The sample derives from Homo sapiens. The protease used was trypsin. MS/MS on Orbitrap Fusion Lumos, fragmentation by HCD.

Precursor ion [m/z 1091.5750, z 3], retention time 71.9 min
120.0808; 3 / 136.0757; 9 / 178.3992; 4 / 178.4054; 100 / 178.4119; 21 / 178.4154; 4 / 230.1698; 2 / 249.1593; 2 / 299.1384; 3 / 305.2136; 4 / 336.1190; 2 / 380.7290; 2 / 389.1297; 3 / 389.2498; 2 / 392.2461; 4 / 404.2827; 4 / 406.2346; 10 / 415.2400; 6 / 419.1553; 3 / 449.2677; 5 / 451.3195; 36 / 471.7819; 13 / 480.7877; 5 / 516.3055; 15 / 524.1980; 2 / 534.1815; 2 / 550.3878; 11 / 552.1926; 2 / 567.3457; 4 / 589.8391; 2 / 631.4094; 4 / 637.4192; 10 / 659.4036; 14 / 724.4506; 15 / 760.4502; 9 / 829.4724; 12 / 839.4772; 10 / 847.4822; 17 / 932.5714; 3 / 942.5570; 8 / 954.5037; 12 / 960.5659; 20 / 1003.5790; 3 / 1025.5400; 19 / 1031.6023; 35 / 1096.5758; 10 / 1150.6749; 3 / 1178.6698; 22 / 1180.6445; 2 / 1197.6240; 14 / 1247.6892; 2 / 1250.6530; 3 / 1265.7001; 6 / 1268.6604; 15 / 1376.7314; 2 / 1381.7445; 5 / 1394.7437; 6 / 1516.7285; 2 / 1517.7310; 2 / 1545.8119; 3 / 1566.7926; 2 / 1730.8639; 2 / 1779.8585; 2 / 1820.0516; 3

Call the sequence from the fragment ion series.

Precursor at m/z 1091.5750 and 3+, hence neutral mass 3271.703 Da.

y ladder (C-terminus first), start = water + proton (19.018):
y1 451.3195: +432.3017 = K(+304.21)
y2 550.3878: +99.0683 = V
y3 637.4192: +87.0314 = S
y4 724.4506: +87.0314 = S
y5 839.4772: +115.0266 = D
y6 954.5037: +115.0265 = D
y7 1025.5400: +71.0363 = A
y8 1096.5758: +71.0358 = A
y9 1197.6240: +101.0482 = T
y10 1268.6604: +71.0364 = A
y11 1381.7445: +113.0841 = L/I
Last y -> MH+ (whole peptide): 1890.97 = a gap that this step does not resolve

Stepping through the b ions from the N-terminus, beginning from a proton (1.007):
b1 392.2461: +391.2388 = S with the terminal +304.21
b2 449.2677: +57.0216 = G
b4 659.4036: +210.1359 = possibly L/I + P
b5 760.4502: +101.0466 = T
b6 847.4822: +87.0320 = S
b7 960.5659: +113.0837 = L/I
b8 1031.6023: +71.0364 = A
b9 1178.6698: +147.0675 = F
b10 1265.7001: +87.0303 = S
b11 1394.7437: +129.0436 = E

Across the two ladders, b 1394.7437 to the complement of y 1381.7445: 497.23 = a gap that this step does not resolve

The steps fix (tmtpro)-SG[210.1359 Da]TSLAFSE[497.23 Da]LATAADDSSVK(tmtpro), where a mass stands for residues that they leave open. L = Leu or Ile.

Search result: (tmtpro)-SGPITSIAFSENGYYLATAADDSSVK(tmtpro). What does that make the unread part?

PI weighs 210.137, for the gap of 210.1359.
NGYY weighs 497.191, for the gap of 497.23.
Peptide mass: 3271.675 Da (calculated).

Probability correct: 90%
Explained peaks: 120.0808 is Imm-F; 136.0757 is Imm-Y; 305.2136 is intact tag; 389.1297 is int ADDS; 392.2461 is b1; 449.2677 is b2; 451.3195 is y1; 550.3878 is y2; 631.4094 is a4; 637.4192 is y3; 659.4036 is b4; 724.4506 is y4; 760.4502 is b5; 829.4724 is b6-18; 839.4772 is y5; 847.4822 is b6; 932.5714 is a7; 942.5570 is b7-18; 954.5037 is y6; 960.5659 is b7; 1025.5400 is y7; 1031.6023 is b8; 1096.5758 is y8; 1150.6749 is a9; 1178.6698 is b9; 1197.6240 is y9; 1247.6892 is b10-18; 1250.6530 is y10-18; 1265.7001 is b10; 1268.6604 is y10; 1376.7314 is b11-18; 1381.7445 is y11; 1394.7437 is b11